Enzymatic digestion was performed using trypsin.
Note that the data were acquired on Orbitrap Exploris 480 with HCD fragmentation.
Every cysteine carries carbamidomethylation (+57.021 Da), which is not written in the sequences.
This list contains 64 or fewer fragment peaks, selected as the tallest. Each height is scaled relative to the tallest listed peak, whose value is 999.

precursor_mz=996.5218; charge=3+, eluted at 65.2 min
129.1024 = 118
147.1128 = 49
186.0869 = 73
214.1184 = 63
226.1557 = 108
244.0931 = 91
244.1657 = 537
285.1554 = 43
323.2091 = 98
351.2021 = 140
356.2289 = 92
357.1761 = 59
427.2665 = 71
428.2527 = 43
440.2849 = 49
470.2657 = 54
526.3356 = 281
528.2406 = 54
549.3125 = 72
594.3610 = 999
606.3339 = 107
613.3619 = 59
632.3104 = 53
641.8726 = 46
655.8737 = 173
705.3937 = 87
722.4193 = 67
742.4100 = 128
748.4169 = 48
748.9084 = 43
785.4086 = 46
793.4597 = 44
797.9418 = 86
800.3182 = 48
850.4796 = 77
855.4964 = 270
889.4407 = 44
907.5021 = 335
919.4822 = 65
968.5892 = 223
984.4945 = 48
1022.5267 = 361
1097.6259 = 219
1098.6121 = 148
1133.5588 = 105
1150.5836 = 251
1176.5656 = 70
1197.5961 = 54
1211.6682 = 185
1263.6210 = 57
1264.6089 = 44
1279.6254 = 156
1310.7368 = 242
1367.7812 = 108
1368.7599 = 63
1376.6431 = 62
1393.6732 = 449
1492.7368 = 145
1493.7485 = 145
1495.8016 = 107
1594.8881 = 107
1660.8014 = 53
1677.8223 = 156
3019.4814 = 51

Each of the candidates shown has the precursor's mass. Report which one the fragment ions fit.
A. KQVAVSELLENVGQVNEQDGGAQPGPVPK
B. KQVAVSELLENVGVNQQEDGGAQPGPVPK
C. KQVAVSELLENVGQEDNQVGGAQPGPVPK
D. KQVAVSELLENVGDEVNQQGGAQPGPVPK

Result: A, KQVAVSELLENVGQVNEQDGGAQPGPVPK. b and y ions that find a matching peak: 35 for A, 27 for B, 28 for C and 25 for D.

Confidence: 99%
Peak assignments:
129.10	y1-H2O
147.11	y1
186.09	int GQ
214.12	int NV
226.16	y2-H2O
244.09	int EN
244.17	y2
285.16	int VGQ
351.20	int PGPV
356.23	b3
357.18	int LEN
427.27	b4
428.25	b8++
440.28	y4
526.34	b5
549.31	b10++
594.36	y6
606.33	b11++
613.36	b6
655.87	b12++
705.39	y7-NH3
722.42	y7
742.41	b7
748.42	b14++
793.46	y8
797.94	b15++
850.48	y9
855.50	b8
907.50	y10
919.48	b17++
968.59	b9
1022.53	y11
1097.63	b10
1133.56	b22++
1150.58	y12
1197.60	b23++
1211.67	b11
1279.63	y13
1310.74	b12
1376.64	y14-NH3
1393.67	y14
1492.74	y15
1493.75	y15 isotope
1495.80	b14
1594.89	b15
1660.80	y17-NH3
1677.82	y17